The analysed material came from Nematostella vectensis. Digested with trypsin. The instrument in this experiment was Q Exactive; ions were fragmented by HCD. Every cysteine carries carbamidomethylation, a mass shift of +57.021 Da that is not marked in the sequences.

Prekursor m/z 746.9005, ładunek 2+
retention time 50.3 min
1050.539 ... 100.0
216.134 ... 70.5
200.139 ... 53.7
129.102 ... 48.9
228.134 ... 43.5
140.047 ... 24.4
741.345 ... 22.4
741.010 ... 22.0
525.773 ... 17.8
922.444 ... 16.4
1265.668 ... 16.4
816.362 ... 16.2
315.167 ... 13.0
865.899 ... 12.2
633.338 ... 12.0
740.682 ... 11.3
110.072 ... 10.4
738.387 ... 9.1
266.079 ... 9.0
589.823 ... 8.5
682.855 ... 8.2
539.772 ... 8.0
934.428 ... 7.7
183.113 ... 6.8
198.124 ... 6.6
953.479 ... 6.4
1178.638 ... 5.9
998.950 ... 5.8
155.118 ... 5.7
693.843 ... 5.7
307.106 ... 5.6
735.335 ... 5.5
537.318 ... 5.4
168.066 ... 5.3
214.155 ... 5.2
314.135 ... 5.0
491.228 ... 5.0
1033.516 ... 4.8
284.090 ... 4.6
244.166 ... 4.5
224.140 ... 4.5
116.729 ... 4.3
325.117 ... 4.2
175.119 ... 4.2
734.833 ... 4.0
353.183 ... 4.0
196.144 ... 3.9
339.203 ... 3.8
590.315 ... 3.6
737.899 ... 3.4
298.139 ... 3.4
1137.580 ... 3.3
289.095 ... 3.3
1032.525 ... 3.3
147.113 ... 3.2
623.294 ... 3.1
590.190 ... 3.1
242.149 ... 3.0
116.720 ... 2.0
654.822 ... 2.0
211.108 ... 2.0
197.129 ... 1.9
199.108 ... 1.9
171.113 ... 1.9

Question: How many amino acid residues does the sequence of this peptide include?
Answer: It contains 13 residues.

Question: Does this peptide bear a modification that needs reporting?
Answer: No reportable modification.

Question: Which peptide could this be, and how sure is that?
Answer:
* NISKPGMVESFRK | 0.99

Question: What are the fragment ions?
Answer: y1-H2O at 129.102 | y1 at 147.113 | internal SK-H2O at 198.124 | a2 at 200.139 | b2-NH3 at 211.108 | internal SK at 216.134 | b2 at 228.134 | b3-NH3 at 298.139 | b3 at 315.167 | y9^2 at 525.773 | y4 at 537.318 | y10^2 at 589.823 | y11^2 at 633.338 | p-H2O^2 at 737.899 | p-NH3^2 at 738.387 | y8 at 953.479 | y9-H2O at 1032.525 | y9-NH3 at 1033.516 | y9 at 1050.539 | y10 at 1178.638 | y11 at 1265.668

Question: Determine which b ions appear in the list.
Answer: b2 and b3.

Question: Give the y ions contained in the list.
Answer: y1, y4, y8, y9, y10 and y11.